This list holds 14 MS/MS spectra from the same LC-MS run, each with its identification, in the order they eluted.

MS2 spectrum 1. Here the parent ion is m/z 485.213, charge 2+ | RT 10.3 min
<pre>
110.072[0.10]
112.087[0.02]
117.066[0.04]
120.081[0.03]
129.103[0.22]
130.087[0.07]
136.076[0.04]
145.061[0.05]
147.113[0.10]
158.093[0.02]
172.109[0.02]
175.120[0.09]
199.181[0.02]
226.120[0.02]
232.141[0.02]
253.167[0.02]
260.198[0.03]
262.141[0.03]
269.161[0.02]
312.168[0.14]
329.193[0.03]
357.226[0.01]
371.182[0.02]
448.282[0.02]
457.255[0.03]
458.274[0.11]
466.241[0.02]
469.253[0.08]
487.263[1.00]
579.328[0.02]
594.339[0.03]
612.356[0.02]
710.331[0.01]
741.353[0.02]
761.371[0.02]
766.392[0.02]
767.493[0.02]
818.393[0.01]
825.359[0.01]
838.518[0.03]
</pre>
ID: SGDDM(ox)TSLK - probable
Assigned peaks: 129.103 (y1-18); 147.113 (y1); 130.087 (y1-17); 145.061 (b2); 117.066 (a2); 260.198 (y2); 761.371 (y7-64); 448.282 (y4); 710.331 (y6); 825.359 (y7); 818.393 (y8-64)

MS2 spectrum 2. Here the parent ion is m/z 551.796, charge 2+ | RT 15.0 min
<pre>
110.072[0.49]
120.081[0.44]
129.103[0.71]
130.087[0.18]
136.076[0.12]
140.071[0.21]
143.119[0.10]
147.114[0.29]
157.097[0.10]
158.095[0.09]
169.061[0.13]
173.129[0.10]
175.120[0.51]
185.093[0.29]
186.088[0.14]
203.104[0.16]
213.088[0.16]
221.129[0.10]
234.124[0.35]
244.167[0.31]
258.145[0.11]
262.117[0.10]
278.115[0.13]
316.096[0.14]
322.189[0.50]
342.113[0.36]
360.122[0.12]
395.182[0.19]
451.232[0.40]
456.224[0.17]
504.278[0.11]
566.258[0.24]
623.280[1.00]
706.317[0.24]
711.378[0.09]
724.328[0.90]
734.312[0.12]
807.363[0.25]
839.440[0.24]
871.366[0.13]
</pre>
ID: GQSLNVASAQK - probable
Assigned peaks: 129.103 (y1-18); 147.114 (y1); 130.087 (y1-17); 186.088 (b2); 169.061 (b2-17); 504.278 (y5); 258.145 (y2-17); 158.095 (a2)

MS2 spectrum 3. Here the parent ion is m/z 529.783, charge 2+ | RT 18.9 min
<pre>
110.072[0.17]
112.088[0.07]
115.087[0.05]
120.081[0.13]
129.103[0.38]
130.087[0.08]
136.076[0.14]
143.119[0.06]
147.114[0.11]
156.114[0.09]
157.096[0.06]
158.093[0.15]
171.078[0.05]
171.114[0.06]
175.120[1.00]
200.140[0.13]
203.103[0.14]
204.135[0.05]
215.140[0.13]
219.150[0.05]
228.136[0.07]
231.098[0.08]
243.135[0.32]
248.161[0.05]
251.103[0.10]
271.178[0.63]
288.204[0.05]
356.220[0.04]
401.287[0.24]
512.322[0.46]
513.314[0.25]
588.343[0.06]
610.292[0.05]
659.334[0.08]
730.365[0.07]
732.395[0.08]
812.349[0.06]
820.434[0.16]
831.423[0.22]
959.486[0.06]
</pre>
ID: VGADQSVINR - confident
Assigned peaks: 175.120 (y1); 129.103 (a2); 831.423 (y7); 158.093 (y1-17); 200.140 (a3); 228.136 (b3); 112.088 (imm(R-17)); 157.096 (b2); 959.486 (y9); 588.343 (y5)

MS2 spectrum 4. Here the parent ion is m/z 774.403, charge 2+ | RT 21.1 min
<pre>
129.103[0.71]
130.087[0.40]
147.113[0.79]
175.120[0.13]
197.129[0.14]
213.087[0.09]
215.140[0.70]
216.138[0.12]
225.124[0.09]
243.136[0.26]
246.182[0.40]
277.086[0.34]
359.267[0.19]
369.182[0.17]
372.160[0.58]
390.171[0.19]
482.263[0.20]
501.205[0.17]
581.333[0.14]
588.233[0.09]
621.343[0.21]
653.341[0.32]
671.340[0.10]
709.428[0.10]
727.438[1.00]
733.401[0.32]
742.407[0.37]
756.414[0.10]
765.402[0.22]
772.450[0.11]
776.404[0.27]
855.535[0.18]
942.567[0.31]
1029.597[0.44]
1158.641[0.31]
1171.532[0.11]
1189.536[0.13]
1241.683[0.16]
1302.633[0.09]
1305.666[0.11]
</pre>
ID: EIM(ox)ESSKPAAELVK - confident
Assigned peaks: 727.438 (y7); 147.113 (y1); 129.103 (y1-18); 215.140 (a2); 372.160 (b3-18); 1029.597 (y10); 246.182 (y2); 130.087 (y1-17); 742.407 (prec-64^2); 277.086 (internal M(ox)E); 653.341 (y12^2); 1158.641 (y11); 942.567 (y9); 243.136 (b2); 765.402 (prec-18^2); 621.343 (y12-64^2); 482.263 (internal PAAEL); 359.267 (y3); 390.171 (b3); 855.535 (y8); 501.205 (b4-18); 1241.683 (y12-64); 581.333 (internal PAAELV); 1189.536 (b11); 1171.532 (b11-18); 1305.666 (y12); 709.428 (y7-18); 225.124 (b2-18); 1302.633 (b12); 588.233 (b5-18)

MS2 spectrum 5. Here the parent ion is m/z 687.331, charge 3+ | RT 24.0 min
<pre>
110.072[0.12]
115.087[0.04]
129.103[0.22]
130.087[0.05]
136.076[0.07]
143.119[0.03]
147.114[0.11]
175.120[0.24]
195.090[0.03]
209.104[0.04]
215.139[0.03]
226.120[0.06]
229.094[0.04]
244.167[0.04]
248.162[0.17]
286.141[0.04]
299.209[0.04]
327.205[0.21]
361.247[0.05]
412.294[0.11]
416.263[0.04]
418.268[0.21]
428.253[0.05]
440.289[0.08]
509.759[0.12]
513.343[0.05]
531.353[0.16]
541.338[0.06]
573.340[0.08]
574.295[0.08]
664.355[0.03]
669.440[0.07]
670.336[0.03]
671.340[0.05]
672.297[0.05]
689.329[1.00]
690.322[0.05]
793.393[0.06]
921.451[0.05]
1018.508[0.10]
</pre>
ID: NNSKPLSDDAPQEDLTSTK - probable
Assigned peaks: 129.103 (y1-18); 248.162 (y2); 509.759 (y9^2); 147.114 (y1); 1018.508 (y9); 793.393 (y7); 130.087 (y1-17); 921.451 (y8); 229.094 (b2); 664.355 (y6)

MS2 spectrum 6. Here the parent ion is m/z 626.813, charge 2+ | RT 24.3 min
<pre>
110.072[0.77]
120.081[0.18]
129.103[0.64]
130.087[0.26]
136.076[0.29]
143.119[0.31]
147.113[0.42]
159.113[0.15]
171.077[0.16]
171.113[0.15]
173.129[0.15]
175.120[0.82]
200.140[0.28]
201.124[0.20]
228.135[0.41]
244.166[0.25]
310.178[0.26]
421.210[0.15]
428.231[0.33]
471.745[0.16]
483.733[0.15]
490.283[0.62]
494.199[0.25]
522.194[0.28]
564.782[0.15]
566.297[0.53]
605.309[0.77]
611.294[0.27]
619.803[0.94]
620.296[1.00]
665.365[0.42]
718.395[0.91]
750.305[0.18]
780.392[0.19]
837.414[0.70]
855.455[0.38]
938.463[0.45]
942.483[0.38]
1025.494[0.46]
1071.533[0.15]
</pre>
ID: GGLSTGDVGAQYK - confident
Assigned peaks: 837.414 (y8); 129.103 (y1-18); 566.297 (y5); 1025.494 (y10); 938.463 (y9); 665.365 (y6); 147.113 (y1); 228.135 (b3); 136.076 (imm(Y)); 200.140 (a3); 130.087 (y1-17); 310.178 (y2); 780.392 (y7); 421.210 (y3-17)

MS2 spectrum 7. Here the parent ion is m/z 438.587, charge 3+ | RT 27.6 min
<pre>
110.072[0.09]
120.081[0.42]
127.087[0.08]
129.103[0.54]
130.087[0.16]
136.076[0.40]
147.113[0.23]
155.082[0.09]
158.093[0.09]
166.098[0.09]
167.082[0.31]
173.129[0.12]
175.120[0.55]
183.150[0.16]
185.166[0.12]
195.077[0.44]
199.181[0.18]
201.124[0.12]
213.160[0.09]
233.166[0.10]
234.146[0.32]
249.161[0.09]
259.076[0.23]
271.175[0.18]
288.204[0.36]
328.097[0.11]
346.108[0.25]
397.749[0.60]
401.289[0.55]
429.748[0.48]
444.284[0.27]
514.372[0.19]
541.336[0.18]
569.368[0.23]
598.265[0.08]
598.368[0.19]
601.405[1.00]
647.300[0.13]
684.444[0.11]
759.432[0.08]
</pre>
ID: KVLLDM(ox)GPPISK - probable
Assigned peaks: 129.103 (y1-18); 234.146 (y2); 444.284 (y4); 569.368 (b5); 147.113 (y1); 541.336 (y5); 271.175 (y5^2); 130.087 (y1-17)

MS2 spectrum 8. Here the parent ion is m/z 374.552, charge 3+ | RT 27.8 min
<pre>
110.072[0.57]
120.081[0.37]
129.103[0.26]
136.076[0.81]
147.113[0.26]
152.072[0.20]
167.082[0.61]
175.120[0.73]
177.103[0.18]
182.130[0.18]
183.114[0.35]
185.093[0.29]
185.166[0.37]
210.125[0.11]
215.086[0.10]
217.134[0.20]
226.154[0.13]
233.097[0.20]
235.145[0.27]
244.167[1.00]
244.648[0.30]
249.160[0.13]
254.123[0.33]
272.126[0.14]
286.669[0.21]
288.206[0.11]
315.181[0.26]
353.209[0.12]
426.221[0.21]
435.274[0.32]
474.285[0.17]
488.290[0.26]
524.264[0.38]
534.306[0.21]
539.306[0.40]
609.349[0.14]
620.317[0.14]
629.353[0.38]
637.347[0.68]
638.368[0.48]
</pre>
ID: VLGDVVLNHR - probable
Assigned peaks: 175.120 (y1); 110.072 (imm(H)); 638.368 (y5); 539.306 (y4); 185.166 (a2); 426.221 (y3); 272.126 (internal GDV)

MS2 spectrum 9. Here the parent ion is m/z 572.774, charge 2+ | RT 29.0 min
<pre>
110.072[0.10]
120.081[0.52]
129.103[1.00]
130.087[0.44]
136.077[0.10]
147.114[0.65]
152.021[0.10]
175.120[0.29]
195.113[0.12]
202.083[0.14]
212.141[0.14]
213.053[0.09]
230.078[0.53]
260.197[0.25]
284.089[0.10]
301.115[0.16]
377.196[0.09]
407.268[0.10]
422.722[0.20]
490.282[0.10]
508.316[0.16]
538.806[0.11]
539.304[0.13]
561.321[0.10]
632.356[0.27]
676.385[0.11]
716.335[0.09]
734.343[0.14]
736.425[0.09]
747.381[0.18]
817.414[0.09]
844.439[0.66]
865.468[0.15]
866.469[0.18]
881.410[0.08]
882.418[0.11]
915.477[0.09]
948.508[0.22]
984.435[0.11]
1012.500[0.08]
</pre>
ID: NDAPDAAIAMR - confident
Assigned peaks: 844.439 (y8); 230.078 (b2); 175.120 (y1); 632.356 (y6); 422.722 (y8^2); 747.381 (y7); 301.115 (b3); 202.083 (a2); 561.321 (y5); 284.089 (b3-17); 490.282 (y4); 213.053 (b2-17); 915.477 (y9); 377.196 (y3); 1012.500 (y10-18)

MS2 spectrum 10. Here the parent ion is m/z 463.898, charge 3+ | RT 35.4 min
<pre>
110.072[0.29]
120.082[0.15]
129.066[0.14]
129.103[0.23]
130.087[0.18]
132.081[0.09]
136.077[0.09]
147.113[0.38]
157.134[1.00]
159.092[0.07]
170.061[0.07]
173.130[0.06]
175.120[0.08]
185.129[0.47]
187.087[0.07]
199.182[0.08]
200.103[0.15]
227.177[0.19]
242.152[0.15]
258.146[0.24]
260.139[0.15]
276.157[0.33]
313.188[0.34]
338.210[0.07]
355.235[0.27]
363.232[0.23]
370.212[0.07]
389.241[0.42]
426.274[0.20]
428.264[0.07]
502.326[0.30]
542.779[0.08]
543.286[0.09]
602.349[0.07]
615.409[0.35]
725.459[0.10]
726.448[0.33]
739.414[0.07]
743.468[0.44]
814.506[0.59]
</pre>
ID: TWESFHDVQLK - probable
Assigned peaks: 147.113 (y1); 110.072 (imm(H)); 129.103 (y1-18); 130.087 (y1-17); 260.139 (a2); 120.082 (imm(F)); 543.286 (y9-18^2+i); 542.779 (y9-18^2); 602.349 (y5); 159.092 (imm(W)); 370.212 (y6^2); 739.414 (y6)

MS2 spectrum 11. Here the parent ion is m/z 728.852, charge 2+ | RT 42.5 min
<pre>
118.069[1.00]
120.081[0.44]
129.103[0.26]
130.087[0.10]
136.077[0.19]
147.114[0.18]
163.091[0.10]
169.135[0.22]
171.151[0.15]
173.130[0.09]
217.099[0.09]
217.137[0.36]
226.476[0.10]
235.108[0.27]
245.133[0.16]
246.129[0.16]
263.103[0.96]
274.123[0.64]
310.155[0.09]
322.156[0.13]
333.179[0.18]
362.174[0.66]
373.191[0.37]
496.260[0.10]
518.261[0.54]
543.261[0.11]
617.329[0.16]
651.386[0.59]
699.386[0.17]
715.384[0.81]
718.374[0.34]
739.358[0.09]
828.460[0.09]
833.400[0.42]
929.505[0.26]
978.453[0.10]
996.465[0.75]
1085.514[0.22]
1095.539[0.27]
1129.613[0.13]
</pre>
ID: FDVVYDTVGQGEK - confident
Assigned peaks: 263.103 (b2); 996.465 (b9); 362.174 (b3); 518.261 (y5); 120.081 (imm(F)); 833.400 (y8); 718.374 (y7); 235.108 (a2); 1095.539 (y10); 129.103 (y1-18); 136.077 (imm(Y)); 147.114 (y1); 333.179 (y3); 617.329 (y6); 130.087 (y1-17); 978.453 (b9-18)

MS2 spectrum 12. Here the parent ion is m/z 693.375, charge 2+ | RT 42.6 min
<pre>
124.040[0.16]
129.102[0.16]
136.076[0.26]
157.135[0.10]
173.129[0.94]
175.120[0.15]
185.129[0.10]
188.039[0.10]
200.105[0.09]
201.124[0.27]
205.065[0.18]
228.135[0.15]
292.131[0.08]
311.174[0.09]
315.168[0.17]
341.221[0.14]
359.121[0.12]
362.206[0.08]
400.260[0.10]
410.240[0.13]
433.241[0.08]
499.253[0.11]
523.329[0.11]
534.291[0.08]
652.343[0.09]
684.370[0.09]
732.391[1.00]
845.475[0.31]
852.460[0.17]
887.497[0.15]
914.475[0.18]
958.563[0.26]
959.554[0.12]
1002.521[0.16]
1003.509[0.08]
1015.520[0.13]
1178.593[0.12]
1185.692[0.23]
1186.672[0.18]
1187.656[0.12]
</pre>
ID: QAALDSGALAIAER - probable
Assigned peaks: 1002.521 (y10); 175.120 (y1); 887.497 (y9); 499.253 (b5); 200.105 (b2); 684.370 (prec-18^2)
Probable second peptide in the scan: GM(ox)YYSLTFSAAR, 2+, precursor 691.82. Ions: 205.065 (b2); 652.343 (y6); 852.460 (y8); 1015.520 (y9); 1178.593 (y10)

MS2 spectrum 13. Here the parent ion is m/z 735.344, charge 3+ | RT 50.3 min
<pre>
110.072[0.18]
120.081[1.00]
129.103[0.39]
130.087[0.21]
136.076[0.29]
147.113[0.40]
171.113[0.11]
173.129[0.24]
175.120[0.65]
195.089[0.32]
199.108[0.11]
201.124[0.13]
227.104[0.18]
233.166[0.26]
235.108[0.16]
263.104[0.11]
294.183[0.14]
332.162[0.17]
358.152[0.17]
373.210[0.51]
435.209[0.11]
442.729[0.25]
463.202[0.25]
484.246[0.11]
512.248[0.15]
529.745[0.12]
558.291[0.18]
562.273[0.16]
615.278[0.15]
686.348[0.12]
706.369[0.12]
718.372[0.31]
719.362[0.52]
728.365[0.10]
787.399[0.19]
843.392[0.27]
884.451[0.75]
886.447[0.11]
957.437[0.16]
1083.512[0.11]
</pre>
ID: FDPPEGFSIDNTPTQGQPEK - probable
Assigned peaks: 120.081 (imm(F)); 884.451 (y8); 373.210 (y3); 147.113 (y1); 129.103 (y1-18); 442.729 (y8^2); 173.129 (internal SI-28); 130.087 (y1-17); 787.399 (y7); 558.291 (y5); 227.104 (internal PE); 332.162 (a3); 235.108 (a2); 512.248 (internal PTQGQ); 615.278 (internal PPEGFS); 201.124 (internal SI); 686.348 (y6); 199.108 (internal TP); 171.113 (internal TP-28); 263.104 (b2); 484.246 (y4-17)

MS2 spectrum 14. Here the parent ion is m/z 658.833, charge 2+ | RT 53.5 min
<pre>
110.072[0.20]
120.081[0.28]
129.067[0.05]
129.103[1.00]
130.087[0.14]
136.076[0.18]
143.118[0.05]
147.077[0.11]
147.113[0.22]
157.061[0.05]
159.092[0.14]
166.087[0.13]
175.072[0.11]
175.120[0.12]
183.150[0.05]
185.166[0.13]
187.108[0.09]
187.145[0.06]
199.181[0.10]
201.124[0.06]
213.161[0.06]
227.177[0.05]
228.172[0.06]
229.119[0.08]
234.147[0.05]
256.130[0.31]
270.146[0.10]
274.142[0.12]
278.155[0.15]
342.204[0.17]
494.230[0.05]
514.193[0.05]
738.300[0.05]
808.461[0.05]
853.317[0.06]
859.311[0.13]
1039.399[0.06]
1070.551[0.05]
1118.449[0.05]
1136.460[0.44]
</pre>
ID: VM(ox)DFGSVFLASK - probable
Assigned peaks: 129.103 (y1-18); 120.081 (imm(F)); 147.113 (y1); 130.087 (y1-17); 234.147 (y2); 808.461 (y8); 1070.551 (y10)

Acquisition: Protease: trypsin. The method of fragmentation was HCD.